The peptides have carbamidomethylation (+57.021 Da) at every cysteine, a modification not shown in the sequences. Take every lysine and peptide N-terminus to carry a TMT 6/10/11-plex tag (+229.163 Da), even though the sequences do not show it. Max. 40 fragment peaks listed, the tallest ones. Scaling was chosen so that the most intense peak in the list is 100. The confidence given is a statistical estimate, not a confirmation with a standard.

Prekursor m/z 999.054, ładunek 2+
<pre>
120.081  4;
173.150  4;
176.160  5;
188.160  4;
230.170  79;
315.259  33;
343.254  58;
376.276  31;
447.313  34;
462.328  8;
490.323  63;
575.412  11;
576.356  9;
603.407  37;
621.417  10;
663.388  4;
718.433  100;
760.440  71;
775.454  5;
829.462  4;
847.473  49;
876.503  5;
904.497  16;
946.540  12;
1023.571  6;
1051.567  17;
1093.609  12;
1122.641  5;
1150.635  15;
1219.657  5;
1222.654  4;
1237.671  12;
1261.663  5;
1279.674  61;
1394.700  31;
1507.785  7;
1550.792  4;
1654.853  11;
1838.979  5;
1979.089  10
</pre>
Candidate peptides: {"IFLN(deam)GEFVSPSEAK": 0.99}
Mods: deamidation on N4
Explained intensity: 96%
Bond coverage: 13 of 13
Protein: D-alanine aminotransferase (dat, P63511)
Protein positions: 4-17
Protein's organism: Staphylococcus aureus
Measured neutral mass: 1996.093 Da
Interpreted peaks: 120.081 imm. F | 230.170 tag ion | 315.259 a1 | 343.254 b1 | 376.276 y1 | 447.313 y2 | 462.328 a2 | 490.323 b2 | 575.412 a3 | 576.356 y3 | 603.407 b3 | 663.388 y4 | 718.433 b4 | 760.440 y5 | 775.454 b5 | 829.462 y6-H2O | 847.473 y6 | 876.503 a6 | 904.497 b6 | 946.540 y7 | 1023.571 a7 | 1051.567 b7 | 1093.609 y8 | 1122.641 a8 | 1150.635 b8 | 1219.657 b9-H2O | 1222.654 y9 | 1237.671 b9 | 1261.663 y10-H2O | 1279.674 y10 | 1394.700 y11 | 1507.785 y12 | 1550.792 b12 | 1654.853 y13

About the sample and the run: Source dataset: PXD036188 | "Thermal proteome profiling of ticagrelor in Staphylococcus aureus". In terms of species, the sample is from Staphylococcus aureus. Two-dimensional thermal proteome profiling (temperature and ticagrelor concentration) was used to find proteins whose stability or abundance changes when Staphylococcus aureus lysate or live cells are exposed to the antiplatelet drug ticagrelor. This was part of a study of drug combinations in Gram-positive bacteria, where ticagrelor synergised with cationic antibiotics. Enzyme: trypsin. Source instrument: Q Exactive.